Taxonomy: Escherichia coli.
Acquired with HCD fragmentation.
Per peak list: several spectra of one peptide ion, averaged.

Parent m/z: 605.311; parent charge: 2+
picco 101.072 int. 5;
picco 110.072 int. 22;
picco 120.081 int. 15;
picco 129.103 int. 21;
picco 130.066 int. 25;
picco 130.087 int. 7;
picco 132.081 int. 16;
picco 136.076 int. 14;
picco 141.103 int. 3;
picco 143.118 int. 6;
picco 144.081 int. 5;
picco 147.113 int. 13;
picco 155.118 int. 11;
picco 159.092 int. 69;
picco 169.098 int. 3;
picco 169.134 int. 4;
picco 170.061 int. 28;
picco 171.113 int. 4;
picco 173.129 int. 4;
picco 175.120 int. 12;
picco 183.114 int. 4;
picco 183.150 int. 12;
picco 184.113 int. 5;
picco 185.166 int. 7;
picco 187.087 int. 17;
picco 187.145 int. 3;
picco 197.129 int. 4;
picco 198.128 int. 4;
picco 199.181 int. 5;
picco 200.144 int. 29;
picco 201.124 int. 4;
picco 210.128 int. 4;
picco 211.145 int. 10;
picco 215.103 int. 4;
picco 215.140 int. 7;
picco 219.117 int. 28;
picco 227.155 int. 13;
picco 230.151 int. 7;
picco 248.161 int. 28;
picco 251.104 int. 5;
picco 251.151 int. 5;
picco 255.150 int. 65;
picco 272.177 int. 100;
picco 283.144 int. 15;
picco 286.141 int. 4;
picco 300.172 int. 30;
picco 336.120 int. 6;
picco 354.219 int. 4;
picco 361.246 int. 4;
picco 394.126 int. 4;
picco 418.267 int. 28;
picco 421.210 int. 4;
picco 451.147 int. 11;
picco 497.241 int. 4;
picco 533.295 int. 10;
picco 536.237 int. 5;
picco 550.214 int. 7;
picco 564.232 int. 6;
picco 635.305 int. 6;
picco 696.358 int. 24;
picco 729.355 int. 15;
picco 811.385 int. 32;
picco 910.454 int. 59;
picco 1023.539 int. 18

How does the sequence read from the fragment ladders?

The 2+ precursor ion, m/z 605.311, has neutral mass 1208.607 Da.

y ladder as read from the C-terminus, with water plus a proton (19.018) as the base:
y1 147.113: +128.095 = K
y2 248.161: +101.048 = T
y3 361.246: +113.085 = L/I
y4 418.267: +57.021 = G
y5 533.295: +115.028 = D
y6 696.358: +163.063 = Y
y7 811.385: +115.027 = D
y8 910.454: +99.069 = V
y9 1023.539: +113.085 = L/I
From the final y ion to the whole peptide (MH+): 186.08 = W

Answer: the peptide is WLVDYDGITK, with calculated mass 1208.608 Da. The steps do not tell L from I, so the letters chosen there are not shown by the ladders.

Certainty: confident, 99%
Peaks accounted for: y1-H2O at 129.103, y1-NH3 at 130.087, Imm-Y at 136.076, internal GI-CO at 143.118, y1 at 147.113, Imm-W at 159.092, internal GI at 171.113, internal IT-CO at 187.145, internal IT-H2O at 197.129, internal VD at 215.103, internal IT at 215.140, y2-H2O at 230.151, y2 at 248.161, a2 at 272.177, internal DGI at 286.141, b2 at 300.172, internal YDG at 336.120, y3 at 361.246, internal DYD at 394.126, y4 at 418.267, internal DYDG at 451.147, y5 at 533.295, y6 at 696.358, y7 at 811.385, y8 at 910.454, y9 at 1023.539